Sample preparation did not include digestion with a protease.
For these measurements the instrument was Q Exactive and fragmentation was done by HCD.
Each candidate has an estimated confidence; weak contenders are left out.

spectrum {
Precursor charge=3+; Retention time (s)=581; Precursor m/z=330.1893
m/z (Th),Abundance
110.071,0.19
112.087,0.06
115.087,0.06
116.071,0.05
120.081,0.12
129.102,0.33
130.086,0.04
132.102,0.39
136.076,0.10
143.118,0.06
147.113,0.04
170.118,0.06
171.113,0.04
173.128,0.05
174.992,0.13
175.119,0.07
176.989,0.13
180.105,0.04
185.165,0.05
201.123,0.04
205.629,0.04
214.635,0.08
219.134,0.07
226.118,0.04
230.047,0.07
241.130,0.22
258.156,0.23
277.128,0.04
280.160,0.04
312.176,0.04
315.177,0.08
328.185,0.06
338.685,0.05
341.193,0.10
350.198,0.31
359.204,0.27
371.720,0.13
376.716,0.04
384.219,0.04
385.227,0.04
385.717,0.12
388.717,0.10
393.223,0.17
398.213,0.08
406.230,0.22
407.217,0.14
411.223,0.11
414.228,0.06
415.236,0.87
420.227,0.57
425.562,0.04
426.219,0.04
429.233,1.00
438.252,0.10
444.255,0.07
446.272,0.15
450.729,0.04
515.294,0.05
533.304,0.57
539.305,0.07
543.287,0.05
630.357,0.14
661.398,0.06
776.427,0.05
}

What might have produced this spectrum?
- TRTPSRASL	99%

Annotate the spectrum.
112.09 = immonium R-NH3; 132.10 = y1; 180.11 = b3^2+; 201.12 = y2-H2O; 214.64 = y4-H2O^2+; 219.13 = y2; 241.13 = b2-NH3; 258.16 = b2; 315.18 = SRA internal; 341.19 = b3-H2O; 350.20 = b6^2+; 359.20 = b3; 376.72 = b7-H2O^2+; 385.72 = b7^2+; 420.23 = b8-H2O^2+; 429.23 = b8^2+; 444.26 = y8^2+; 446.27 = y4; 515.29 = y5-H2O; 533.30 = y5; 543.29 = b5; 630.36 = y6

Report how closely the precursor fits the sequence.
Theory gives m/z 330.1893; the error is then -0.1 ppm.

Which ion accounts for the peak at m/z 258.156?
Ion b2 is the peak at m/z 258.156: the first 2 residues (TR), charge 1+.

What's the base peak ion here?
Identity of m/z 429.233: b8^2+ - the first 8 residues (TRTPSRAS), charge 2+.

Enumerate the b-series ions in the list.
b2, b3, b5, b6, b7 and b8.